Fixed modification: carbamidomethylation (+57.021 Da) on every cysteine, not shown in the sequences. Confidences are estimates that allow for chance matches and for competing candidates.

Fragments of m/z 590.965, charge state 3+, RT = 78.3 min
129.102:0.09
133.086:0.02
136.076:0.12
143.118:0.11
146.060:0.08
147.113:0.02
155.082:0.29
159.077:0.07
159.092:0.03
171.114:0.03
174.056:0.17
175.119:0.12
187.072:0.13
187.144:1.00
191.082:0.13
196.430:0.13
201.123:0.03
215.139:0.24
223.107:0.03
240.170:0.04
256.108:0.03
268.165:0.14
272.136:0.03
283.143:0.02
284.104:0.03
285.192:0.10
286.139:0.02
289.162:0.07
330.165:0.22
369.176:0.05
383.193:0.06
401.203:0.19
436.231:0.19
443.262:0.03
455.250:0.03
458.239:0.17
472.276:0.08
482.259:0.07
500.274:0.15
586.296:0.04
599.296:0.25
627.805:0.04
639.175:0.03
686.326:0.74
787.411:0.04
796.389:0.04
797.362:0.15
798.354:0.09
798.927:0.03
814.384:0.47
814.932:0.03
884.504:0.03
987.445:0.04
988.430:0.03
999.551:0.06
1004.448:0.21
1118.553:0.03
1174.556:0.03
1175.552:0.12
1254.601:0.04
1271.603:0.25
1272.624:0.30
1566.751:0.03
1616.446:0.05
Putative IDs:
  TLDAVPGLW[Trp->Kynurenin]QSYFNR, very likely
Modifications: oxidation to kynurenine on W9 | Share of listed intensity explained: 74% | Backbone bonds with an ion: 12 of 14 | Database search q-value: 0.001 | Protein match: Glutaminase GtaA (SMACR_06286, A0A8S8ZZ04) | Position in protein: 291-305 | Organism: Sordaria macrospora | Precursor neutral mass: 1769.873 Da | Residues whose order the peaks leave open: T1-L2, G7-L8
Peaks accounted for:
175.119 → y_1
289.162 → y_2
436.231 → y_3
599.296 → y_4
686.326 → y_5
814.384 → y_6
1004.448 → y_7
1174.556 → y_9
1271.603 → y_10
215.139 → b_2
330.165 → b_3
401.203 → b_4
500.274 → b_5
272.136 → y_2-NH3
797.362 → y_6-NH3
1254.601 → y_10-NH3
627.805 → y_10-NH3²⁺
383.193 → b_4-H2O
482.259 → b_5-H2O
187.144 → a_2
472.276 → a_5
143.118 → internal AV-CO
155.082 → internal PG
159.077 → internal DA-CO
171.114 → internal AV
187.072 → internal DA
268.165 → internal AVP
286.139 → internal DAV
458.239 → internal PGLW[Trp->Kynurenin]
586.296 → internal PGLW[Trp->Kynurenin]Q
136.076 → immonium Y
159.092 → immonium W

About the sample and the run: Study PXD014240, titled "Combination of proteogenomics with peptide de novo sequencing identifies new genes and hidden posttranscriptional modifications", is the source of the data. Species: Sordaria macrospora. Experimental condition: strain: R19027 (wild type); genotype: wild type; genome: PRJNA391581; material: mycelium; time: 7 days; medium: BMM liquid medium; method: trypsin digestion, pH 8. The digest was prepared with trypsin.